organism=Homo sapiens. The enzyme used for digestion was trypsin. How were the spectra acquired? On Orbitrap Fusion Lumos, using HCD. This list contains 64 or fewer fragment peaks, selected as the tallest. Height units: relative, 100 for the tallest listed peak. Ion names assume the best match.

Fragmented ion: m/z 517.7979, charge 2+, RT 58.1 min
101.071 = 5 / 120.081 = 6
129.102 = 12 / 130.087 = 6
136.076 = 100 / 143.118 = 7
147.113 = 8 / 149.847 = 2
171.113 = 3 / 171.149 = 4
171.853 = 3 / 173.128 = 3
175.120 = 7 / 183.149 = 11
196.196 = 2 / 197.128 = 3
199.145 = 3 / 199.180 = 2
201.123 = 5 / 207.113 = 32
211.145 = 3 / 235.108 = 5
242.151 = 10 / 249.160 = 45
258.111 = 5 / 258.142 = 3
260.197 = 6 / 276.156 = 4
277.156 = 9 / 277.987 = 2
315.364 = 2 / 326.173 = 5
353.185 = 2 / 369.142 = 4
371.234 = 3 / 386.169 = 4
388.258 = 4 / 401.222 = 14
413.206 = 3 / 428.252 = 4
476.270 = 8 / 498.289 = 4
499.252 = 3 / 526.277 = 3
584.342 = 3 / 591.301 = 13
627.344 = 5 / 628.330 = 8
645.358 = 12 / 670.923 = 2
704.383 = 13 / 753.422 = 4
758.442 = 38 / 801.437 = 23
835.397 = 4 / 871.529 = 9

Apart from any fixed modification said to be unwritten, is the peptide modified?
None to report.

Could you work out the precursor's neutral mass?
Computed: 1033.581 Da. Method: (m/z − 1.00728) × 2.

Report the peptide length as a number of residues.
Number of residues: 8.

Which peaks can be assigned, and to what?
147.113 [y1] | 260.197 [y2] | 388.258 [y3] | 645.358 [y5] | 758.442 [y6] | 871.529 [y7] | 277.156 [b2] | 129.102 [y1-H2O] | 130.087 [y1-NH3] | 371.234 [y3-NH3] | 627.344 [y5-H2O] | 628.330 [y5-NH3] | 249.160 [a2] | 242.151 [internal-LQ] | 258.111 [internal-QE] | 386.169 [internal-QEQ] | 499.252 [internal-LQEQ] | 101.071 [immonium Q] | 136.076 [immonium Y]

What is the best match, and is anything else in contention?
YLLQEQLK
Estimated probability: 99%

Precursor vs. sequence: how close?
Theoretical m/z 517.7977; mass error +0.4 ppm.

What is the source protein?
Lon protease homolog, mitochondrial (LONP1, P36776), residues 394 to 401.

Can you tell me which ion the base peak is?
The ion at m/z 136.076 is immonium Y, corresponding to the immonium ion of tyrosine.

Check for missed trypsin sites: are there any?
No site was missed.